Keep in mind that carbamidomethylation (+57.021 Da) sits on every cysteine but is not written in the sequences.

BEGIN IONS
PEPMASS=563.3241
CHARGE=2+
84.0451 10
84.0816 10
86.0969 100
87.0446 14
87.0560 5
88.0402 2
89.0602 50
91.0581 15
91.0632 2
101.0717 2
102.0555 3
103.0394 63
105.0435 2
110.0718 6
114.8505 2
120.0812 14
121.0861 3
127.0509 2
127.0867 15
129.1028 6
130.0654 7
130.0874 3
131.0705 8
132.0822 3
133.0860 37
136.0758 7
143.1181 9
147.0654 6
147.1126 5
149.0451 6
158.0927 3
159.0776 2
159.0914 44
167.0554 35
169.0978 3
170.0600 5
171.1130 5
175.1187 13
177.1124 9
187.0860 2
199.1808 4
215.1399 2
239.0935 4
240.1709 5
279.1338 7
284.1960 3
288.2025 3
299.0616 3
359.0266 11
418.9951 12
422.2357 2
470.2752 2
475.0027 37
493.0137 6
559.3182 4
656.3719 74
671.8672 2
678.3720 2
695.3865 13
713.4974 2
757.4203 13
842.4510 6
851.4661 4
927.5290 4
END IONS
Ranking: {"LGLWPAIAER": "very strong"}
Calculated mass: 1124.6342 Da | Error: -0.5 ppm | Explained intensity: 36% | Bond coverage: 5 of 9 | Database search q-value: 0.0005 | Precursor neutral mass: 1124.634 Da
What each peak is: immonium L/I (86.10) | y6 (656.37) | immonium W (159.09) | y1 (175.12) | immonium E-18 (84.05) | a2 (143.12) | y7 (842.45) | b2 (171.11) | y5 (559.32) | immonium E (102.06) | y1-17 (158.09) | b3 (284.20) | b4 (470.28)

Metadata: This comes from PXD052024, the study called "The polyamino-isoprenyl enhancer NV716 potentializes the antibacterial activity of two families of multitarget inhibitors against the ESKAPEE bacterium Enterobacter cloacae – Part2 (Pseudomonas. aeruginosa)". Organism(s): Pseudomonas aeruginosa BWHPSA046. The sample: strain: PAO1; material: total cell lysate; extract: streptavidin enrichment of desthiobiotin-clicked proteins. Digestion was done with trypsin. The measurements were made on Q Exactive Plus. Fragment m/z values are singly charged equivalents where a charge could be assigned, and as recorded otherwise.